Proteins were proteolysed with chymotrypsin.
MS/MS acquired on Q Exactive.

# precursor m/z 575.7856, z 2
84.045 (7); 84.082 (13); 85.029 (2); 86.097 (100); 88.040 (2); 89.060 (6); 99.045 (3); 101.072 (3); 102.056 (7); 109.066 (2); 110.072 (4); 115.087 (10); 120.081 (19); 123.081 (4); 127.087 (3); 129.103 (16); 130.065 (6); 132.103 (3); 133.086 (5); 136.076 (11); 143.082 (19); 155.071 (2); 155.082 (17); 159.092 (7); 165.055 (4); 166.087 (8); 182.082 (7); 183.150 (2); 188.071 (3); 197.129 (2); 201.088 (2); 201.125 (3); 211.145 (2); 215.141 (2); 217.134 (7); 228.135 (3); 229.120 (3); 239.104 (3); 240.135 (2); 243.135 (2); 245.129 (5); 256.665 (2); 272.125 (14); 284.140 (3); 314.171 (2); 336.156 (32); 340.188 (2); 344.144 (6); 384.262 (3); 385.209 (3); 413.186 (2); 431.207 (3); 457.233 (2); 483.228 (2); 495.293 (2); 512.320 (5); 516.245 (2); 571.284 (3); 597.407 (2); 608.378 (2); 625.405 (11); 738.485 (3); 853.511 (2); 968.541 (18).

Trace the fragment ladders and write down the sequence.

The neutral mass of the precursor (m/z 575.7856, 2+) is 1149.557 Da.

Series: y; read from: C-terminus; start: water plus a proton (19.018):
y1 182.082: +163.064 = Y
y2 239.104: +57.022 = G
y3 336.156: +97.052 = P
y4 483.228: +147.072 = F
Delta mass, final y ion to intact peptide (MH+): 667.34 = unidentified residues

b series, read from the N-terminus, starting from a proton (1.007):
b2 143.082: +142.075 = perhaps A + A
b3 272.125: +129.043 = E
b4 385.209: +113.084 = L/I
b5 571.284: +186.075 = W

Joining the ladders at b 571.284 and y 483.228: 97.06 = P

These steps get as far as (142.075 Da)ELWPFPGY, leaving the gaps open. I and L are not distinguished.

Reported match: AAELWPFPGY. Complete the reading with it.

Gap 142.075 -> AA (142.074)
The whole peptide comes to 1149.549 Da, against 1149.557 measured.

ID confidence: confident, 99%
Assigned peaks:
| m/z | ion |
|---|---|
| 182.08 | y1 |
| 239.10 | y2 |
| 336.16 | y3 |
| 483.23 | y4 |
| 143.08 | b2 |
| 272.13 | b3 |
| 385.21 | b4 |
| 571.28 | b5 |
| 115.09 | a2 |
| 127.09 | int. PG-CO |
| 155.08 | int. PG |
| 201.09 | int. AE |
| 215.14 | int. EL-CO |
| 217.13 | int. PF-CO |
| 243.14 | int. EL |
| 245.13 | int. PF |
| 284.14 | int. WP |
| 314.17 | int. AEL |
| 431.21 | int. WPF |
| 84.05 | immonium E-H2O |
| 86.10 | immonium L/I |
| 102.06 | immonium E |
| 120.08 | immonium F |
| 136.08 | immonium Y |
| 159.09 | immonium W |